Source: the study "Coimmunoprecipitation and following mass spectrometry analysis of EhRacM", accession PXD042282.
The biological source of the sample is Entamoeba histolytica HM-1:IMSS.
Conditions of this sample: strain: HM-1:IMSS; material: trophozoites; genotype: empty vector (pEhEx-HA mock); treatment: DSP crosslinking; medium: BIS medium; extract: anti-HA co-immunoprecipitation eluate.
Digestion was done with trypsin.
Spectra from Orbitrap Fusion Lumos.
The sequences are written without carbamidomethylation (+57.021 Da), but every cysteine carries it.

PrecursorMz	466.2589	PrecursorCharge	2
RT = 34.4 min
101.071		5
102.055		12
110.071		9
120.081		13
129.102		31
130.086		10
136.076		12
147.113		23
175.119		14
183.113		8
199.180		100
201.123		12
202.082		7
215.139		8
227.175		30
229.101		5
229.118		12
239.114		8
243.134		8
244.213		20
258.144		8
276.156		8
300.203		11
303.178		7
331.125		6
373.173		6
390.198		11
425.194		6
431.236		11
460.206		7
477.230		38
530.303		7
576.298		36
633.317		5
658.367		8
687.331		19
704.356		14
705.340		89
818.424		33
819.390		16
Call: LLEVSNEK (prob. 0.99)
Theoretical neutral mass: 930.5022 Da | Share of listed intensity explained: 74% | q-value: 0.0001 | From protein: D-glycerate dehydrogenase, putative (EHI_134030, A0A8U0WPL6) | Location: 272-279
Peak identities: immonium E at 102.055; y1-H2O at 129.102; y1-NH3 at 130.086; y1 at 147.113; a2 at 199.180; internal-EV-CO at 201.123; internal-SN at 202.082; internal-LE-CO at 215.139; b2 at 227.175; internal-EV at 229.118; internal-LE at 243.134; y2-H2O at 258.144; y2 at 276.156; internal-SNE at 331.125; y3-NH3 at 373.173; y3 at 390.198; y4-NH3 at 460.206; y4 at 477.230; y5 at 576.298; y6-H2O at 687.331; y6 at 705.340; y7 at 818.424